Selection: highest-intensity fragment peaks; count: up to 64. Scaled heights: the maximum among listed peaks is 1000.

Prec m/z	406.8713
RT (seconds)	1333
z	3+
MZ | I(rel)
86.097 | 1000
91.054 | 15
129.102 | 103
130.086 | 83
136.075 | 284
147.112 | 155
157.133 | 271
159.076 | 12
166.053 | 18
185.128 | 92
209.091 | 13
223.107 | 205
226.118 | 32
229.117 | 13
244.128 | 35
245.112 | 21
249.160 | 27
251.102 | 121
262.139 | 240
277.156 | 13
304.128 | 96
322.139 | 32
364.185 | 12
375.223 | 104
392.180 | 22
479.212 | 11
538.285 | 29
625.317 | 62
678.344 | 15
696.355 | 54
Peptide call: DGELLC(cam)GVLDK
Match confidence: 0.40
Precursor neutral mass: 1217.592 Da
Explained peaks:
m/z 147.112: y1 +K
m/z 262.139: y2 +D
m/z 375.223: y3 +L
m/z 129.102: y1-H2O
m/z 130.086: y1-NH3
m/z 244.128: y2-H2O
m/z 245.112: y2-NH3
m/z 229.117: int. LD
m/z 86.097: L/I immonium

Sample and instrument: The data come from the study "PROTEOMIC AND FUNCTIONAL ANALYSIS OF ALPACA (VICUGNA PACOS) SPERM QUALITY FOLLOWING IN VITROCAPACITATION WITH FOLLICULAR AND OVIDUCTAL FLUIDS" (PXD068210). Species: Vicugna pacos. Protease for the digest: trypsin. The peptide ions were fragmented by HCD; the mass spectrometer was Q Exactive.